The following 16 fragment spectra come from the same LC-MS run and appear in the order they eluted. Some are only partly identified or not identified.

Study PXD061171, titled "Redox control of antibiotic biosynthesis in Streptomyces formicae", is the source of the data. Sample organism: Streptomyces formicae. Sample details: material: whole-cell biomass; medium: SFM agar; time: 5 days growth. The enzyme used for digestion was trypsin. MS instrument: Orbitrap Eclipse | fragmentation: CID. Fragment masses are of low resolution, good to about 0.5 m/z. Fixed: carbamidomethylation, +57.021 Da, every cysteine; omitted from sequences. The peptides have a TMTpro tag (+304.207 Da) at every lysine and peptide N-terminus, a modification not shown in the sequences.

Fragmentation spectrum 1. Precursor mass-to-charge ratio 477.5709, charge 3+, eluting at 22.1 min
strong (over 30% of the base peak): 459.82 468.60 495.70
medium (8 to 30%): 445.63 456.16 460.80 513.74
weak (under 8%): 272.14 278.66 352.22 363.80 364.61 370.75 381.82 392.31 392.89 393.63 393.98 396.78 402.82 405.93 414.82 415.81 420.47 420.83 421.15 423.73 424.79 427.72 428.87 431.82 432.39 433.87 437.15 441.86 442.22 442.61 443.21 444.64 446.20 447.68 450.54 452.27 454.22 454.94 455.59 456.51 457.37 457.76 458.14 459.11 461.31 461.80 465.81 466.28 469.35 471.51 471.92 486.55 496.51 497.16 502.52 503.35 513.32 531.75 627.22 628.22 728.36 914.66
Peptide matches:
- HNM(+15.99)TMSHPR (favoured, 65%)
- other (outside chance, 35%)
Observed mass: 1429.691 Da
Assignments: {"y5": 627.22, "y6": 728.36, "y8²⁺": 495.70, "b1": 442.22, "b2²⁺": 278.66, "b3²⁺": 352.22, "b5²⁺": 468.60}

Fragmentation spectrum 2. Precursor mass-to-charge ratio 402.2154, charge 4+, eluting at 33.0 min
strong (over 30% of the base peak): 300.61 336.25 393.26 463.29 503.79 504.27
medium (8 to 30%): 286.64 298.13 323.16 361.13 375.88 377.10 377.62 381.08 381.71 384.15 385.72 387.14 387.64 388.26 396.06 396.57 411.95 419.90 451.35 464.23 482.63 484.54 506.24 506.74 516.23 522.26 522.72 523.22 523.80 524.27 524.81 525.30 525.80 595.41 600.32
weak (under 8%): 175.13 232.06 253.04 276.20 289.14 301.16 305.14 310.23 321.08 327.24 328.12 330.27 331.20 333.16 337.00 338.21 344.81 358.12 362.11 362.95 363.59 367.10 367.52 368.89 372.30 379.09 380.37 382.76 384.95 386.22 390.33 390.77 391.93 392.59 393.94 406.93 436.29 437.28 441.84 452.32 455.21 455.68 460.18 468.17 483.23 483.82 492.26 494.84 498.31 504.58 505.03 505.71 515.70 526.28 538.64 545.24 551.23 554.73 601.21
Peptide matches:
- SAHPSLNPHEGR (secure, 99%)
Species: Streptomyces formicae; Observed mass: 1604.832 Da
Assignments: {"y1": 175.13, "y3": 361.13, "y4": 498.31, "y5": 595.41, "y7²⁺": 411.95, "y9²⁺": 503.79, "y9³⁺": 336.25, "b2": 463.29, "b3": 600.32, "b3²⁺": 300.61, "b7²⁺": 506.24, "y3+i": 362.11, "b2+i": 464.23, "b3+i": 601.21}

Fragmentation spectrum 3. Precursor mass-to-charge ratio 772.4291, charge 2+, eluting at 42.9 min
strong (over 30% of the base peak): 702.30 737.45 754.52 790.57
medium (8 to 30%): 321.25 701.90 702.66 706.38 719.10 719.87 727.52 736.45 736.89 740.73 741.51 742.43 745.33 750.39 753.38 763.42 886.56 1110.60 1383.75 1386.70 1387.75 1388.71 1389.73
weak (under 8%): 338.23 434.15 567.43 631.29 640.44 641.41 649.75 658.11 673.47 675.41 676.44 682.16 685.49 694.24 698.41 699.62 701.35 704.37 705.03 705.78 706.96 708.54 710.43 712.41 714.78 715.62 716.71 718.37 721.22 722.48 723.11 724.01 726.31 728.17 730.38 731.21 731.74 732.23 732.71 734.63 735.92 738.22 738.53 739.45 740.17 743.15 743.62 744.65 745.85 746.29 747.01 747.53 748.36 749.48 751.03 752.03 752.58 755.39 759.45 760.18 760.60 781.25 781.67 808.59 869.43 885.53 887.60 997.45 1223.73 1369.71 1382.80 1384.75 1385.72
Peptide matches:
- ELQTHGSAGLAR (probable, 90%)
Species: Streptomyces formicae; Observed mass: 1542.844 Da
Assignments: {"y7": 631.29, "y9": 869.43, "y10": 997.45, "y11": 1110.60, "b1": 434.15, "b3": 675.41, "b11": 1369.71, "y8-H2O": 750.39, "b4-NH3": 759.45, "a5": 885.53, "parent-H2O²⁺": 763.42, "b3+i": 676.44}

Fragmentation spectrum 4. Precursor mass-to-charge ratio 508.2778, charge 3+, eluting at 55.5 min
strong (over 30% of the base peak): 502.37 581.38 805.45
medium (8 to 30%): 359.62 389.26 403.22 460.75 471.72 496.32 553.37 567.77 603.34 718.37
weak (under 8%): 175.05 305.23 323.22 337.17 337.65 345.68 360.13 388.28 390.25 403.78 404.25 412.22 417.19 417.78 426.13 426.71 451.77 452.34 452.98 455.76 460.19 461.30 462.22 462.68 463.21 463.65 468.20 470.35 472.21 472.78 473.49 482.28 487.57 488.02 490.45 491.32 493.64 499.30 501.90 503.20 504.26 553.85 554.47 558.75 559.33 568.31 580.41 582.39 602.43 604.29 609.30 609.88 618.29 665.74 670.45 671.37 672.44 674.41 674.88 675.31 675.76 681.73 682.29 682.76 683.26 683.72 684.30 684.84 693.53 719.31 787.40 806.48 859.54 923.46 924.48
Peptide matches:
- YLHSDVDTLR (secure, 99%)
Species: Streptomyces formicae; Observed mass: 1521.812 Da
Assignments: {"y1": 175.05, "y3": 389.26, "y5": 603.34, "y8²⁺": 471.72, "b1": 468.20, "b2": 581.38, "b5²⁺": 460.75, "b7²⁺": 567.77, "b8²⁺": 618.29, "y8-H2O": 924.48, "a2": 553.37, "y6²⁺ or b3²⁺": 359.62, "y7²⁺ or b4²⁺": 403.22, "y6 or b3": 718.37, "y7 or b4": 805.45, "parent-H2O³⁺": 502.37, "y3+i": 390.25, "b2+i": 582.39, "y5+i": 604.29}

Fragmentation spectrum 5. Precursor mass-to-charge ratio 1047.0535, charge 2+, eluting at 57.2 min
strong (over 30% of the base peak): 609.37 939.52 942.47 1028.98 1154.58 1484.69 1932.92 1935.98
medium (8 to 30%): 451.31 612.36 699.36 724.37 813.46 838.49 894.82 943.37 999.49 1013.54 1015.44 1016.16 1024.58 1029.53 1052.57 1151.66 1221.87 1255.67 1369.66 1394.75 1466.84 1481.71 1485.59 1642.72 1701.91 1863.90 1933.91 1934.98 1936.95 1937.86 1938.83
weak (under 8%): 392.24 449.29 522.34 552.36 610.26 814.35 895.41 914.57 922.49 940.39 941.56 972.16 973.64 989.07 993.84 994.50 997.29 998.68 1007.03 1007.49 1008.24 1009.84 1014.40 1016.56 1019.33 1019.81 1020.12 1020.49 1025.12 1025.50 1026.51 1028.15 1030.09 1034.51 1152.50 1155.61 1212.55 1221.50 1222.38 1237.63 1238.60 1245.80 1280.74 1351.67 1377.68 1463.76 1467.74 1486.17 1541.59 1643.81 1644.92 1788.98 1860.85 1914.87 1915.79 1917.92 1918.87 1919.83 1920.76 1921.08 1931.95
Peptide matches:
- SGYSNEVLTNDGTK (secure, 99%)
Species: Streptomyces formicae; Observed mass: 2092.092 Da
Assignments: {"y1": 451.31, "y2": 552.36, "y3": 609.37, "y4": 724.37, "y5": 838.49, "y6": 939.52, "y7": 1052.57, "y8": 1151.66, "y9": 1280.74, "y10": 1394.75, "y11": 1481.71, "y12": 1644.92, "y13": 1701.91, "b1": 392.24, "b2": 449.29, "b3": 612.36, "b4": 699.36, "b5": 813.46, "b6": 942.47, "b8": 1154.58, "b9": 1255.67, "b10": 1369.66, "b11": 1484.69, "b12": 1541.59, "b13": 1642.72, "y6-NH3": 922.49, "y7-H2O": 1034.51, "y10-NH3": 1377.68, "y11-H2O": 1463.76, "b9-H2O": 1237.63, "b10-H2O": 1351.67, "b11-H2O": 1466.84, "a6": 914.57, "a7": 1013.54, "y3+i": 610.26, "b5+i": 814.35, "y6+i": 940.39, "b6+i": 943.37, "y8+i": 1152.50, "b8+i": 1155.61, "b11+i": 1485.59, "b13+i": 1643.81}

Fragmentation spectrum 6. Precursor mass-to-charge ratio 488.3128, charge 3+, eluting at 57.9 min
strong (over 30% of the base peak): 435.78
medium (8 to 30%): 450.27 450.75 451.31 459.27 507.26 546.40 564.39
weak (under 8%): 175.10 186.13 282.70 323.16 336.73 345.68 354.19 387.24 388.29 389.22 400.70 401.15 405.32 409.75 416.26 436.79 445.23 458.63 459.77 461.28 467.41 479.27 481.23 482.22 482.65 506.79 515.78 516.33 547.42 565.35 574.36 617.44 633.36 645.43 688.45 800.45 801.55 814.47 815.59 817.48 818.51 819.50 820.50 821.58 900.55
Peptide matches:
- QPGNVVIK (probable, 90%)
Species: Streptomyces formicae; Observed mass: 1461.917 Da
Assignments: {"y2": 564.39, "y7²⁺": 515.78, "b5²⁺": 400.70, "b6²⁺": 450.27, "y2-H2O": 546.40, "y3-H2O": 645.43, "b7²⁺ or y7-NH3²⁺": 507.26, "y2-H2O+i": 547.42, "y2+i": 565.35}

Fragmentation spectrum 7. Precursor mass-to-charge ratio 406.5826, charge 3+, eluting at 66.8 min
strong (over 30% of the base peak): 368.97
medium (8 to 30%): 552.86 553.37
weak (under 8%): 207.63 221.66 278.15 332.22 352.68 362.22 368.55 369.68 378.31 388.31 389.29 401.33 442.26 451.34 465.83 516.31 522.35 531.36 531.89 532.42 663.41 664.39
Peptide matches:
- HLFDLLR (probable, 90%)
Species: Streptomyces formicae; Observed mass: 1216.726 Da
Assignments: {"y5": 663.41, "b1": 442.26, "b1²⁺": 221.66, "b2²⁺": 278.15, "y5+i": 664.39}

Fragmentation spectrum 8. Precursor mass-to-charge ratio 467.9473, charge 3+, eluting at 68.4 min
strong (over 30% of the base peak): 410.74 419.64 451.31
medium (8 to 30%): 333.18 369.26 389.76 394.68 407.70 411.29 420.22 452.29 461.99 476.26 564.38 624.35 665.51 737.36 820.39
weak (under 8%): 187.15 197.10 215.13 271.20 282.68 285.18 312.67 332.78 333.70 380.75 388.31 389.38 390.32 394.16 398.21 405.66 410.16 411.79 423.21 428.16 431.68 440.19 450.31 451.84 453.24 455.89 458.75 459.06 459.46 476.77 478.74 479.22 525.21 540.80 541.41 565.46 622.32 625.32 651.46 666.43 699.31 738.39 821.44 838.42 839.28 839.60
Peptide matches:
- M(+15.99)GDLTLK (uncertain, 55%)
- MATETLK (outside chance, 10%)
- other (outside chance, 35%)
Observed mass: 1400.820 Da
Assignments under the best match: {"y1": 451.31, "y2": 564.38, "y2²⁺": 282.68, "y3": 665.51, "y3²⁺": 333.18, "y4²⁺": 389.76, "b3": 624.35, "b4": 737.36, "b4²⁺": 369.26, "b5": 838.42, "b5²⁺": 419.64, "y4-H2O²⁺": 380.75, "b5-H2O": 820.39, "b5-H2O²⁺": 410.74, "b6²⁺ or y6²⁺": 476.26, "parent-H2O³⁺": 461.99, "y2+i": 565.46, "b3+i": 625.32, "y3+i": 666.43, "b4+i": 738.39, "b5-H2O+i": 821.44, "b5+i": 839.28}

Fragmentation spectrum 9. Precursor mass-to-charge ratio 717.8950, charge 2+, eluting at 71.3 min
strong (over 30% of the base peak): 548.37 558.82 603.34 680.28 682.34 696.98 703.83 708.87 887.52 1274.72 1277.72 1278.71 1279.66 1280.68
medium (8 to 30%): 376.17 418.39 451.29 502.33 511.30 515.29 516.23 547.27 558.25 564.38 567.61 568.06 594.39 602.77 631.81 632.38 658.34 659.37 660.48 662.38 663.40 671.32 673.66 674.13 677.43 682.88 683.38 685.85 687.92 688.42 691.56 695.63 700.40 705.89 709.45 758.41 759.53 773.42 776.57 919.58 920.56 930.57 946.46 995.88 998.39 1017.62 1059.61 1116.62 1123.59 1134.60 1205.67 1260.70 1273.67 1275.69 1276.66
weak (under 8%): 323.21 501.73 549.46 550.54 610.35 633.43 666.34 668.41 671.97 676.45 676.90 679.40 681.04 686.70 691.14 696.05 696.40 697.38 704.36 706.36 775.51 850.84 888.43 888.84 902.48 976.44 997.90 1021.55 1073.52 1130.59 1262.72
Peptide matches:
- GWEVTVFHR (probable, 90%)
Species: Streptomyces formicae; Observed mass: 1433.775 Da
Assignments: {"y4": 558.25, "y7": 887.52, "y8": 1073.52, "b2": 548.37, "b3": 677.43, "b4": 776.57, "b6": 976.44, "b7": 1123.59, "b8": 1260.70, "y5 or b3-H2O": 659.37, "y6 or b4-H2O": 758.41, "parent-H2O²⁺": 708.87, "b2+i": 549.46, "y7+i": 888.43}

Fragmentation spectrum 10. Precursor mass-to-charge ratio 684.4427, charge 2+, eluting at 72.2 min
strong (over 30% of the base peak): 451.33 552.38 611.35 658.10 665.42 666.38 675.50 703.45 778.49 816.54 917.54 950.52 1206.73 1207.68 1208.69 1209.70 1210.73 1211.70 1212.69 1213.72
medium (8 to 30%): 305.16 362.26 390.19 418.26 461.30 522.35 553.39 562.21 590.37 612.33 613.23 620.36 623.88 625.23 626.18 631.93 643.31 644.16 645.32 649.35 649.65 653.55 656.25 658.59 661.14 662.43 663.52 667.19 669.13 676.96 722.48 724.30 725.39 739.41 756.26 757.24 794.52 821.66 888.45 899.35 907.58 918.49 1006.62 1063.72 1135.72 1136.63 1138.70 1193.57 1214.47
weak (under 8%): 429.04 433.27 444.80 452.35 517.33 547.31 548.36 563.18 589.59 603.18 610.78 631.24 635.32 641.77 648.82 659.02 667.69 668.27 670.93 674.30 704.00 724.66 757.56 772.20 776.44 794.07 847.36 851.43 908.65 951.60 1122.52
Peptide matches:
- GVELLTK (secure, 99%)
Observed mass: 1366.871 Da
Assignments: {"y1": 451.33, "y2": 552.38, "y3": 665.42, "y4": 778.49, "y5": 907.58, "y6": 1006.62, "b1": 362.26, "b2": 461.30, "b3": 590.37, "b4": 703.45, "b5": 816.54, "b6": 917.54, "parent-H2O²⁺": 675.50, "y1+i": 452.35, "y2+i": 553.39, "y5+i": 908.65, "b6+i": 918.49}

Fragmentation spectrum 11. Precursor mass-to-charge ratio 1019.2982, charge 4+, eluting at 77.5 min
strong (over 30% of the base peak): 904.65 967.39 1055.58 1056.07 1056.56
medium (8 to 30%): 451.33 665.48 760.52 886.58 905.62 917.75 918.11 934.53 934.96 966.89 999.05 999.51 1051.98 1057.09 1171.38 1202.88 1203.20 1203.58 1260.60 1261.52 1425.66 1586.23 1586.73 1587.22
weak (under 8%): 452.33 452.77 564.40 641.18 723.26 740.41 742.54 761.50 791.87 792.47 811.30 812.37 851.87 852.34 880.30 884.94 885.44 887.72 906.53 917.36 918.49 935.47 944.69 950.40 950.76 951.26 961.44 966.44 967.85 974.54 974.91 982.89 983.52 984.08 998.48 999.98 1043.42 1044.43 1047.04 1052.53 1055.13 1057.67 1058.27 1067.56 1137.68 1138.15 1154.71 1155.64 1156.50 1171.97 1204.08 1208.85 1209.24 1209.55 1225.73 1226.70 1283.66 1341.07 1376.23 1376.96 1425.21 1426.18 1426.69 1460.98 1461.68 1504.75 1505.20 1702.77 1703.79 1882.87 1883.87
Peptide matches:
- TDAATATDKVDAVEIPDDQNAVASYPAATLK (secure, 99%)
Species: Streptomyces formicae; Observed mass: 4073.164 Da
Assignments: {"y1": 451.33, "y3": 665.48, "y6": 904.65, "y7": 1067.56, "y8": 1154.71, "y9": 1225.73, "b14²⁺": 999.05, "b15²⁺": 1056.07, "b22²⁺": 1425.66, "b23²⁺": 1460.98, "b25²⁺": 1586.23, "y6-H2O": 886.58, "b7-H2O": 918.49, "y15²⁺ or b13²⁺": 934.53, "y1+i": 452.33, "y6-H2O+i": 887.72, "y6+i": 905.62, "y8+i": 1155.64}

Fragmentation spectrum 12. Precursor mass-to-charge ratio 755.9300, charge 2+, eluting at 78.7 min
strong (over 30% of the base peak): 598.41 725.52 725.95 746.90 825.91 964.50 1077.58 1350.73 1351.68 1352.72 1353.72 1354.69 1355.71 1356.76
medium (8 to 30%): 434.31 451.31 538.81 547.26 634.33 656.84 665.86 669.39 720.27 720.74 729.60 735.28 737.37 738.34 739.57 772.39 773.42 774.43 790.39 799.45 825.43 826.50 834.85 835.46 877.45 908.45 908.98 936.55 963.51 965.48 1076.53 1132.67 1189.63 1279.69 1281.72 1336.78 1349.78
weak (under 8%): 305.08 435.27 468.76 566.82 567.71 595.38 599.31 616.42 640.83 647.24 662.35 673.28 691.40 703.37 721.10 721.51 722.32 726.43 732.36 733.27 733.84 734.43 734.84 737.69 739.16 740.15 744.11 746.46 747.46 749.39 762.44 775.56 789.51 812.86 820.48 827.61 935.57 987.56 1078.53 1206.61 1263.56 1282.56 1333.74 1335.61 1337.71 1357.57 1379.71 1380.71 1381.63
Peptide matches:
- ELSGASNILFR (secure, 99%)
Species: Streptomyces formicae; Observed mass: 1509.845 Da
Assignments: {"y3": 435.27, "y5": 662.35, "y6": 749.39, "y7": 820.48, "y8": 877.45, "y9": 964.50, "y10": 1077.58, "b1": 434.31, "b2": 547.26, "b3": 634.33, "b4": 691.40, "b5": 762.44, "b7": 963.51, "b8": 1076.53, "b9": 1189.63, "b10": 1336.78, "y2-NH3": 305.08, "y6-NH3": 732.36, "b3-H2O": 616.42, "b4-H2O": 673.28, "parent-H2O²⁺": 746.90, "y9+i": 965.48, "y10+i": 1078.53, "b10+i": 1337.71}

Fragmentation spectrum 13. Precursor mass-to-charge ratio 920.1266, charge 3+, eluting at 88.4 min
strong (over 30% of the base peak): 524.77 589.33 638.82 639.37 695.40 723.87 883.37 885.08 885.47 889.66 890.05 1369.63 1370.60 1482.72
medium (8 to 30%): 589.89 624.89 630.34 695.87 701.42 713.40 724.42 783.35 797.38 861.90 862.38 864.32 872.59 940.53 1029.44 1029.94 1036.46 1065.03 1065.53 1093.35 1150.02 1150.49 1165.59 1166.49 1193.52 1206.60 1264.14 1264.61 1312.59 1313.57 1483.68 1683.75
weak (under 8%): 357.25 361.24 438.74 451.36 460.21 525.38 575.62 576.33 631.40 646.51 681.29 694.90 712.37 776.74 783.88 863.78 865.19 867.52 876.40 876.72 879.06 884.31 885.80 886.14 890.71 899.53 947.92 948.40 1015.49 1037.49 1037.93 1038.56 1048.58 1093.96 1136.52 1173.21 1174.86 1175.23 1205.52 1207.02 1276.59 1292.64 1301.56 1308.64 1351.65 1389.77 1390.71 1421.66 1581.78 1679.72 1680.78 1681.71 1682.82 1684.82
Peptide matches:
- AVTHYGDEVIGFEDGYAGLLDGR (secure, 99%)
Species: Streptomyces formicae; Observed mass: 2757.358 Da
Assignments: {"y4": 460.21, "y6": 630.34, "y7": 701.42, "y8": 864.32, "y10": 1036.46, "y11": 1165.59, "y12": 1312.59, "y13": 1369.63, "y14": 1482.72, "y15": 1581.78, "b3": 576.33, "b4": 713.40, "b4²⁺": 357.25, "b5": 876.40, "b5²⁺": 438.74, "b7": 1048.58, "b7²⁺": 524.77, "b8²⁺": 589.33, "b9": 1276.59, "b9²⁺": 638.82, "b10": 1389.77, "b10²⁺": 695.87, "b11²⁺": 723.87, "b12²⁺": 797.38, "b13²⁺": 861.90, "b15²⁺": 947.92, "b16²⁺": 1029.44, "b17²⁺": 1065.03, "b18²⁺": 1093.35, "b19²⁺": 1150.49, "b20²⁺": 1206.60, "b21²⁺": 1264.61, "b22²⁺": 1292.64, "y13-H2O": 1351.65, "y6+i": 631.40, "y8+i": 865.19, "y10+i": 1037.49, "y11+i": 1166.49, "y12+i": 1313.57, "y13+i": 1370.60, "b10+i": 1390.71, "y14+i": 1483.68}

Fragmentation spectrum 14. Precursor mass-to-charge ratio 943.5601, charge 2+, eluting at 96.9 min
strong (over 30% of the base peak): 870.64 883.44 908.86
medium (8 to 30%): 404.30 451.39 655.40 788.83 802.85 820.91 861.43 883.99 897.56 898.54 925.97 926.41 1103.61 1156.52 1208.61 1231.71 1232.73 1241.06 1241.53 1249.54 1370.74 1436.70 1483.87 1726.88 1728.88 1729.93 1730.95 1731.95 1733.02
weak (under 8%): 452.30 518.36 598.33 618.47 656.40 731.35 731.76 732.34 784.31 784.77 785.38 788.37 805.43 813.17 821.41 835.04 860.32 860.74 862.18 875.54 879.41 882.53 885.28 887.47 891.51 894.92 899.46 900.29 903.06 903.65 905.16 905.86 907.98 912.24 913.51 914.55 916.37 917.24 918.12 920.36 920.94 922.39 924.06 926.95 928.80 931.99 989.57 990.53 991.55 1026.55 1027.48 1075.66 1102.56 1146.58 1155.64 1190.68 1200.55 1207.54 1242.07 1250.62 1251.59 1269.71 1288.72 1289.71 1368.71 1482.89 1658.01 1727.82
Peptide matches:
- VLTIEELEGFK (probable, 90%)
Species: Streptomyces formicae; Observed mass: 1885.106 Da
Assignments: {"y1": 451.39, "y2": 598.33, "y3": 655.40, "y5": 897.56, "y6": 1026.55, "y7": 1155.64, "y10": 1482.89, "b1": 404.30, "b3": 618.47, "b5": 860.74, "b6": 989.57, "b7": 1102.56, "b8": 1231.71, "b9": 1288.72, "y1+i": 452.30, "y3+i": 656.40, "y6+i": 1027.48}

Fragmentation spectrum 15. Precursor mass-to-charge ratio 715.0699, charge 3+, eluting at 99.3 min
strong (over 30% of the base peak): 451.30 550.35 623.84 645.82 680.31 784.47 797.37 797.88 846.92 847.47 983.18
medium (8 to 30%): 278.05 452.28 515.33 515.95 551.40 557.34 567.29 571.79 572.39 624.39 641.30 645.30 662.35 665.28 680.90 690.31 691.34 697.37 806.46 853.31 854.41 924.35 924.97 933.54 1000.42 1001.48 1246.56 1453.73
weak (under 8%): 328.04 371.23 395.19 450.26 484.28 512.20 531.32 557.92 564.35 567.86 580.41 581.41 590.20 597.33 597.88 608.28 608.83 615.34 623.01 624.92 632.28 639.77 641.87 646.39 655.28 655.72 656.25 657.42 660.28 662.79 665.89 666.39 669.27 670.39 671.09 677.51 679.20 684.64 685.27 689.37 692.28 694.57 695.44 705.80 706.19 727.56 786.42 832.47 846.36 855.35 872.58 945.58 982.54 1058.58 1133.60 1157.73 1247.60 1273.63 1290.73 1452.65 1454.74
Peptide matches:
- ALAMDPDDLIAYVK (probable, 90%)
Species: Streptomyces formicae; Observed mass: 2142.188 Da
Assignments: {"y1": 451.30, "y2": 550.35, "y4": 784.47, "y10": 1452.65, "b5": 806.46, "b8": 1133.60, "b8²⁺": 567.29, "b9": 1246.56, "b9²⁺": 623.84, "b10²⁺": 680.31, "b12²⁺": 797.37, "b13²⁺": 846.92, "y3-H2O": 695.44, "b7-H2O": 1000.42, "y1+i": 452.28, "y2+i": 551.40, "b9+i": 1247.60}

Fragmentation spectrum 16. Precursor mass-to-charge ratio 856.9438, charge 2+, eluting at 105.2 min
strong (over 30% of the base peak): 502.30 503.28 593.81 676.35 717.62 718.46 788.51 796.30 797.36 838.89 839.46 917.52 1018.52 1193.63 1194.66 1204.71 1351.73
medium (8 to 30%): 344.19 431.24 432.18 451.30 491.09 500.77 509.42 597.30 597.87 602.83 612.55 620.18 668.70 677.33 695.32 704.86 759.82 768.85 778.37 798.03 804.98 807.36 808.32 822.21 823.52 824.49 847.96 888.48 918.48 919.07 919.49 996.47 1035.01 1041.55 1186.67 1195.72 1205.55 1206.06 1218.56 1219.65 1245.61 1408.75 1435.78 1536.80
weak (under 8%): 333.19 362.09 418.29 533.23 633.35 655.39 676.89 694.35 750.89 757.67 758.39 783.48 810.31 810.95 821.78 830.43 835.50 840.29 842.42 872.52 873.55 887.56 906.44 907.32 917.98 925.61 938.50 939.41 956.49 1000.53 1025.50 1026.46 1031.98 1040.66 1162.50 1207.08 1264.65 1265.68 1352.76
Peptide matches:
- LDALAETWFGQGT (secure, 99%)
Species: Streptomyces formicae; Observed mass: 1711.873 Da
Assignments: {"y4": 362.09, "y6": 695.32, "y7": 796.30, "y9": 996.47, "b1": 418.29, "b2": 533.23, "b4": 717.62, "b5": 788.51, "b6": 917.52, "b7": 1018.52, "b8": 1204.71, "b9": 1351.73, "b10": 1408.75, "b11": 1536.80, "y4-H2O": 344.19, "y7-H2O": 778.37, "y8-H2O": 907.32, "y11-H2O": 1162.50, "b7-H2O": 1000.53, "b8-H2O": 1186.67, "parent-H2O²⁺": 847.96, "b8+i": 1205.55, "b9+i": 1352.76}